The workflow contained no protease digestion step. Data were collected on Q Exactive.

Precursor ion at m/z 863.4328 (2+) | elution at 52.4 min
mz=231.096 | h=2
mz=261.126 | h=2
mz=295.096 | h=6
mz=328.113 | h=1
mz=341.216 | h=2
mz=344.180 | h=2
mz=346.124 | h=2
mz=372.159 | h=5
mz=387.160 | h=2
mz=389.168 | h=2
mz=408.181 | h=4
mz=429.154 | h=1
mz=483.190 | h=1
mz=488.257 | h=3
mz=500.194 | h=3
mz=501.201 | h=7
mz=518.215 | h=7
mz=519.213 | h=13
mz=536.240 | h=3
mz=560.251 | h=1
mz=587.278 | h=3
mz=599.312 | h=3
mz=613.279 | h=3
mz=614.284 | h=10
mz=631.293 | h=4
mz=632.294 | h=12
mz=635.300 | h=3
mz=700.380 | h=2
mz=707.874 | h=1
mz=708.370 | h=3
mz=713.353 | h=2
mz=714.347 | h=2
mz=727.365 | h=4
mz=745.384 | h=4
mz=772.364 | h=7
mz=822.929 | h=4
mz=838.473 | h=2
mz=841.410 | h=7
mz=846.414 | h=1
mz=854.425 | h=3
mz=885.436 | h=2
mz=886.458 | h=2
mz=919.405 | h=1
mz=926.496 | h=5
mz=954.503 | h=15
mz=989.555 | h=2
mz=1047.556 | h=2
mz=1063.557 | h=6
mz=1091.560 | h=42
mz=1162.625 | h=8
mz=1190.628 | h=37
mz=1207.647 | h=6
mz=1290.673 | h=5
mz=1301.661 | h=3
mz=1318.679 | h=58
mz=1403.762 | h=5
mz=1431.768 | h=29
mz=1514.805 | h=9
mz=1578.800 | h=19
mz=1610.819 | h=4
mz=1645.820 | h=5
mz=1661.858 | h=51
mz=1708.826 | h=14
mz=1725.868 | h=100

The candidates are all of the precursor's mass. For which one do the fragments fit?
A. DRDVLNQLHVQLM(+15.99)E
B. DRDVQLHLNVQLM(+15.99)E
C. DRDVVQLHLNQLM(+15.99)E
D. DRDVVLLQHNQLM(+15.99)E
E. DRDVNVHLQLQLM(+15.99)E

DRDVLNQLHVQLM(+15.99)E, candidate A.

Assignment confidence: secure, 99%
Fragment annotation: 1318.679 -> b11; 1091.560 -> b9; 1190.628 -> b10; 1431.768 -> b12; 1578.800 -> b13; 954.503 -> b8; 519.213 -> y4-NH3; 1514.805 -> b13-CH4SO; 1162.625 -> a10; 772.364 -> y6; 841.410 -> b7; 1063.557 -> a9; 295.096 -> y2; 1403.762 -> a12; 408.181 -> y3; 1610.819 -> y13; 1301.661 -> b11-NH3; 536.240 -> y4; 708.370 -> y6-CH4SO; 854.425 -> parent-H2O^2; 635.300 -> y5; 599.312 -> b5; 231.096 -> y2-CH4SO; 713.353 -> b6; 344.180 -> y3-CH4SO; 341.216 -> internal VQL; 387.160 -> b3; 885.436 -> y7; 261.126 -> internal LM(+15.99); 707.874 -> b12-NH3^2